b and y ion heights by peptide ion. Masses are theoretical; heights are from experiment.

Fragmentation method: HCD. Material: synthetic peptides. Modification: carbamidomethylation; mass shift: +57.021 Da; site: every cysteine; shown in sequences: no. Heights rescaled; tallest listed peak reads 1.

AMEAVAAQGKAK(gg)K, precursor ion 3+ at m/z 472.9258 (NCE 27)
- 147.113 | 0.03 (y1),
- 203.085 | 0.14 (b2),
- 332.127 | 0.04 (b3),
- 403.165 | 0.01 (b4),
- 422.754 | 0.04 (y7++),
- 458.272 | 0.16 (y8++),
- 507.806 | 0.17 (y9++),
- 543.325 | 0.35 (y10++),
- 607.846 | 1.00 (y11++),
- 645.404 | 0.07 (y5),
- 673.366 | 0.14 (y12++),
- 773.463 | 0.06 (y6),
- 844.500 | 0.08 (y7),
- 915.537 | 0.09 (y8),
- 1014.605 | 0.02 (y9)

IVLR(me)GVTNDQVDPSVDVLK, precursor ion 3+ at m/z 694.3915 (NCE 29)
- 147.113 | 0.03 (y1),
- 213.160 | 0.14 (b2),
- 260.197 | 0.04 (y2),
- 359.265 | 0.06 (y3),
- 379.226 | 0.28 (y7++),
- 434.274 | 0.03 (b8++),
- 436.740 | 0.05 (y8++),
- 474.292 | 0.06 (y4),
- 491.788 | 0.27 (b9++),
- 496.361 | 0.05 (b4),
- 553.382 | 0.02 (b5),
- 555.817 | 0.21 (b10++),
- 573.361 | 0.03 (y5),
- 605.351 | 0.07 (b11++),
- 652.450 | 0.23 (b6),
- 660.393 | 0.09 (y6),
- 662.865 | 0.01 (b12++),
- 753.498 | 0.14 (b7),
- 757.445 | 1.00 (y7),
- 867.541 | 0.18 (b8),
- 872.472 | 0.80 (y8),
- 935.007 | 0.04 (y17++),
- 971.541 | 0.32 (y9),
- 982.568 | 0.27 (b9),
- 984.542 | 0.02 (y18++),
- 1099.599 | 0.03 (y10),
- 1110.627 | 0.28 (b10),
- 1209.695 | 0.06 (b11),
- 1324.722 | 0.07 (b12)

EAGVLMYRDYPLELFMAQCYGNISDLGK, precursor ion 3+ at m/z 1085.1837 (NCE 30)
- 147.113 | 0.20 (y1),
- 204.134 | 0.71 (y2),
- 258.108 | 0.21 (b3),
- 317.218 | 0.40 (y3),
- 357.177 | 0.23 (b4),
- 432.245 | 0.35 (y4),
- 470.261 | 0.04 (b5),
- 519.277 | 0.87 (y5),
- 563.763 | 0.07 (y10++),
- 601.301 | 0.06 (b6),
- 632.361 | 0.29 (y6),
- 648.308 | 0.17 (b11++),
- 704.850 | 0.15 (b12++),
- 746.404 | 0.32 (y7),
- 769.371 | 1.00 (b13++),
- 803.426 | 0.77 (y8),
- 825.913 | 0.27 (b14++),
- 920.466 | 0.08 (b8),
- 966.489 | 0.73 (y9),
- 1035.493 | 0.27 (b9),
- 1126.520 | 0.66 (y10),
- 1198.556 | 0.76 (b10),
- 1254.578 | 0.32 (y11),
- 1325.615 | 0.57 (y12),
- 1408.693 | 0.20 (b12),
- 1456.656 | 0.23 (y13),
- 1537.736 | 0.39 (b13),
- 1603.724 | 0.17 (y14),
- 1650.820 | 0.24 (b14)

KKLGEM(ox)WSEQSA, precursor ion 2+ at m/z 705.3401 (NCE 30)
- 177.087 | 0.87 (y2),
- 257.197 | 0.29 (b2),
- 305.146 | 0.37 (y3),
- 352.194 | 0.02 (b6++),
- 370.281 | 0.28 (b3),
- 427.303 | 0.06 (b4),
- 434.188 | 0.06 (y4),
- 445.234 | 0.03 (b7++),
- 488.750 | 0.14 (b8++),
- 553.271 | 0.39 (b9++),
- 556.345 | 0.27 (b5),
- 617.300 | 1.00 (b10++),
- 660.816 | 0.63 (b11++),
- 703.381 | 0.21 (b6),
- 707.299 | 0.06 (y6),
- 854.335 | 0.02 (y7),
- 889.460 | 0.23 (b7),
- 976.492 | 0.19 (b8),
- 1105.535 | 0.38 (b9),
- 1153.483 | 0.05 (y10),
- 1233.593 | 0.14 (b10),
- 1281.578 | 0.03 (y11)

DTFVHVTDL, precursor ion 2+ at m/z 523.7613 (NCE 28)
- 132.102 | 0.84 (y1),
- 217.082 | 1.00 (b2),
- 247.129 | 0.73 (y2),
- 348.177 | 0.09 (y3),
- 350.177 | 0.05 (b6++),
- 364.150 | 0.13 (b3),
- 400.701 | 0.04 (b7++),
- 415.724 | 0.07 (y7++),
- 447.245 | 0.04 (y4),
- 458.214 | 0.03 (b8++),
- 463.219 | 0.06 (b4),
- 466.248 | 0.04 (y8++),
- 584.304 | 0.69 (y5),
- 600.278 | 0.43 (b5),
- 683.372 | 0.47 (y6),
- 699.346 | 0.93 (b6),
- 800.394 | 0.42 (b7),
- 830.441 | 1.00 (y7),
- 915.421 | 0.71 (b8),
- 931.488 | 0.02 (y8)

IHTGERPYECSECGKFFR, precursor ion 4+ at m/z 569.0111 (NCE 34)
- 175.119 | 0.24 (y1),
- 251.150 | 0.79 (b2),
- 299.179 | 0.02 (y4++),
- 322.187 | 0.18 (y2),
- 327.690 | 0.09 (y5++),
- 352.198 | 0.06 (b3),
- 407.705 | 0.30 (y6++),
- 469.256 | 0.60 (y3),
- 472.226 | 0.03 (y7++),
- 515.742 | 0.09 (y8++),
- 527.227 | 0.03 (y12+++),
- 538.262 | 0.02 (b5),
- 542.265 | 0.06 (b9++),
- 579.261 | 0.04 (y13+++),
- 595.758 | 0.10 (y9++),
- 597.351 | 0.11 (y4),
- 602.263 | 0.02 (b15+++),
- 622.280 | 0.07 (b10++),
- 641.282 | 0.26 (y15+++),
- 651.286 | 0.07 (b16+++),
- 654.372 | 0.51 (y5),
- 660.279 | 0.10 (y10++),
- 665.796 | 0.04 (b11++),
- 674.965 | 1.00 (y16+++),
- 700.309 | 0.02 (b17+++),
- 720.651 | 0.09 (y17+++),
- 741.811 | 0.02 (y11++),
- 790.337 | 0.09 (y12++),
- 814.403 | 0.48 (y6),
- 943.445 | 0.12 (y7),
- 961.420 | 0.16 (y15++),
- 1011.943 | 0.07 (y16++),
- 1030.477 | 0.10 (y8),
- 1190.508 | 0.04 (y9)

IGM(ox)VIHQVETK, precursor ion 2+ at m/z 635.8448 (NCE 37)
- 147.113 | 0.42 (y1),
- 171.113 | 0.24 (b2),
- 248.160 | 0.70 (y2),
- 318.148 | 0.51 (b3),
- 371.198 | 0.07 (y6++),
- 377.203 | 0.19 (y3),
- 417.217 | 0.23 (b4),
- 427.740 | 0.08 (y7++),
- 476.271 | 0.19 (y4),
- 579.303 | 0.19 (y10++),
- 604.330 | 0.29 (y5),
- 667.360 | 0.08 (b6),
- 741.389 | 1.00 (y6),
- 854.473 | 0.55 (y7),
- 953.541 | 0.27 (y8),
- 1157.598 | 0.07 (y10)

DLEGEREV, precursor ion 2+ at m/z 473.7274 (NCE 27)
- 118.086 | 0.02 (y1),
- 229.118 | 0.33 (b2),
- 358.161 | 0.04 (b3),
- 403.230 | 0.06 (y3),
- 416.214 | 0.01 (y7++),
- 532.273 | 0.05 (y4),
- 589.294 | 0.70 (y5),
- 700.326 | 0.15 (b6),
- 718.337 | 1.00 (y6),
- 829.369 | 0.02 (b7)